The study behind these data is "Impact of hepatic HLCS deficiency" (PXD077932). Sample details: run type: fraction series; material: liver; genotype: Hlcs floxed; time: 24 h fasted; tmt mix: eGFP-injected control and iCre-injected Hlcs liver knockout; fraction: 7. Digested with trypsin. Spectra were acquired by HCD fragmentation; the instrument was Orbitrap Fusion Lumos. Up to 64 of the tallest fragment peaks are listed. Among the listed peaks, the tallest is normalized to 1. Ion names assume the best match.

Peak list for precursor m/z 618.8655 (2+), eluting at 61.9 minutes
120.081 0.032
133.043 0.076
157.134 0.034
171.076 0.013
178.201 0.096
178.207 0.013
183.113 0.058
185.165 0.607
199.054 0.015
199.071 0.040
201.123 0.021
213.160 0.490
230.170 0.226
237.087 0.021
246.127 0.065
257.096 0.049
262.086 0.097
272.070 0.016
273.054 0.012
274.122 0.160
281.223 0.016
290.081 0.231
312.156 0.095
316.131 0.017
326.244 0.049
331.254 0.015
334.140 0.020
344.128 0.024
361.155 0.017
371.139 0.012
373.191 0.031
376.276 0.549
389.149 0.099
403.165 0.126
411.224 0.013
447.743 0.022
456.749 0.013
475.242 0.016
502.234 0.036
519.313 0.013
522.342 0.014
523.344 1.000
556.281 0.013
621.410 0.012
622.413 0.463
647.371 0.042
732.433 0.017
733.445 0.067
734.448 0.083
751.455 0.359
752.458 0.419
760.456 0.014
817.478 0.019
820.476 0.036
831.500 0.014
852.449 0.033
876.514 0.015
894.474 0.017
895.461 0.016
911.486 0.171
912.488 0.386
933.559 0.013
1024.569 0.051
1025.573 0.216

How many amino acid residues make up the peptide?
8 residues long.

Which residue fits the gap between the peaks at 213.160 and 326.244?
Observed 113.084, residue mass 113.084, matched to leucine or isoleucine (L/I).

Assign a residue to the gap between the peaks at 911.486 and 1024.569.
Subtraction gives 113.083, which matches the residue mass of leucine or isoleucine (L/I) (113.084).

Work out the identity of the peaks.
- 376.276: y1
- 523.344: y2
- 622.413: y3
- 751.455: y4
- 911.486: y5
- 1024.569: y6
- 213.160: b2
- 326.244: b3
- 733.445: y4-H2O
- 185.165: a2
- 246.127: internal-LC(cam)-CO
- 262.086: internal-C(cam)E-CO
- 272.070: internal-C(cam)E-H2O
- 274.122: internal-LC(cam)
- 290.081: internal-C(cam)E
- 371.139: internal-C(cam)EV-H2O
- 373.191: internal-VLC(cam)
- 389.149: internal-C(cam)EV
- 403.165: internal-LC(cam)E
- 502.234: internal-VLC(cam)E
- 120.081: Imm-F
- 133.043: Imm-C(cam)
- 230.170: cleaved tag

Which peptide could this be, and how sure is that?
LVLC(cam)EVFK(tmt)
Estimated confidence: 99%
Not ruled out: none